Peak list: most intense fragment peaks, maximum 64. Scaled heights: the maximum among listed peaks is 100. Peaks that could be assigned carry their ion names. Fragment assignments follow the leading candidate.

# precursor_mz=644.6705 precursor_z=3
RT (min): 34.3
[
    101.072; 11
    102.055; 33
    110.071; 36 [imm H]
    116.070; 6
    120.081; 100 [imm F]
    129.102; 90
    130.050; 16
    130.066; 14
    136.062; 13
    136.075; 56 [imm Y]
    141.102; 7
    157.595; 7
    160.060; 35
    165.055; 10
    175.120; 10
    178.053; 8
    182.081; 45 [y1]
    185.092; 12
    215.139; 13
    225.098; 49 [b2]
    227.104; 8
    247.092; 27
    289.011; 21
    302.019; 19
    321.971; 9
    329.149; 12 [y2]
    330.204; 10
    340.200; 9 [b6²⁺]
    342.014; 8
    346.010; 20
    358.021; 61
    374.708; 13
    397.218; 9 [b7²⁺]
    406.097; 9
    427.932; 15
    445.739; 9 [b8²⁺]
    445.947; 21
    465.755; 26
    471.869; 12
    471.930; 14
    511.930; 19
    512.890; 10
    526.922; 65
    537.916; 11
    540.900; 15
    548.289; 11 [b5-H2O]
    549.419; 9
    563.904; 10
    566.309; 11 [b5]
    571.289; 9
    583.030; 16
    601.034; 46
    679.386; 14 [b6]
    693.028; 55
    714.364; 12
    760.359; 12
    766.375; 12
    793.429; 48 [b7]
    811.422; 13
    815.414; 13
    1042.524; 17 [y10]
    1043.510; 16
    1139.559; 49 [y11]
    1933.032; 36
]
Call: SHNKVLNPPGGKSSLSFY (45%); SHNKVLNPPGGKSSISFY (45%)
I/L variants: identical fragment masses.

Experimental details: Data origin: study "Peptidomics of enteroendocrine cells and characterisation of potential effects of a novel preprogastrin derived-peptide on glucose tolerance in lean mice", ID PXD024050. Species: Mus musculus. No protease step here; the peptides were measured undigested. The data come from Q Exactive.